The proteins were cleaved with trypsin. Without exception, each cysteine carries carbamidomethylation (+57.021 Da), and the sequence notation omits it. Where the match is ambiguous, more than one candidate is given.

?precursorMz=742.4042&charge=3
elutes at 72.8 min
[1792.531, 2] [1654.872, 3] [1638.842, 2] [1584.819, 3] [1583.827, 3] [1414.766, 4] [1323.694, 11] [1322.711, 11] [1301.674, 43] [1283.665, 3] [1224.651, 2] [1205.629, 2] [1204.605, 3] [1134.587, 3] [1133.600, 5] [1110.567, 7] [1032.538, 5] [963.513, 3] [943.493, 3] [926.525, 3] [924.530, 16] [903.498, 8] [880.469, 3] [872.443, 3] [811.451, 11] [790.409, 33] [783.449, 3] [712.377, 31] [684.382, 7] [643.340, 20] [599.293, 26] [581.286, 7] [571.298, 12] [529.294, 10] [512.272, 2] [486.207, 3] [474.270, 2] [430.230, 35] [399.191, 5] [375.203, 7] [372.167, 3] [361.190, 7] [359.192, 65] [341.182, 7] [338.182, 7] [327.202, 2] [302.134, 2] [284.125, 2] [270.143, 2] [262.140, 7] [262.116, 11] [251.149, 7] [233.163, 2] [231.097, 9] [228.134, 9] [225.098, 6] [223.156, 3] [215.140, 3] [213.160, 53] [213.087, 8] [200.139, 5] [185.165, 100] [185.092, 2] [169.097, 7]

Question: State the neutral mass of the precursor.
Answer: Take the m/z, subtract 1.00728, multiply what remains by 3, and you get 2224.191 Da.

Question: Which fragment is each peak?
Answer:
- 262.140: y2
- 359.192: y3
- 430.230: y4
- 529.294: y5
- 643.340: y6
- 790.409: y7
- 903.498: y8
- 1032.538: y9
- 1301.674: y12
- 1414.766: y13
- 1638.842: y15
- 213.160: b2
- 811.451: b7
- 924.530: b8
- 1322.711: b12
- 341.182: y3-H2O
- 512.272: y5-NH3
- 1283.665: y12-H2O
- 185.165: a2
- 783.449: a7
- 169.097: internal-PA
- 185.092: internal-PD-CO
- 200.139: internal-IN-CO
- 213.087: internal-PD
- 223.156: internal-HL-CO
- 225.098: internal-SH
- 228.134: internal-IN
- 231.097: internal-TE
- 251.149: internal-HL
- 262.116: internal-NF
- 270.143: internal-PAT
- 284.125: internal-APD
- 302.134: internal-ATE
- 327.202: internal-VIN
- 338.182: internal-SHL
- 361.190: internal-FNV
- 372.167: internal-FSH
- 375.203: internal-INF
- 474.270: internal-VINF
- 486.207: internal-NFSH

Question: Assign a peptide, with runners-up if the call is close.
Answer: IVINFSHLPATEIFNVAPDK
Certainty: 99%

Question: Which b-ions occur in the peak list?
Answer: b2, b7, b8 and b12.

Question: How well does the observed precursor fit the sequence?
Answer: By calculation the m/z is 742.4037, which means an error of +0.7 ppm.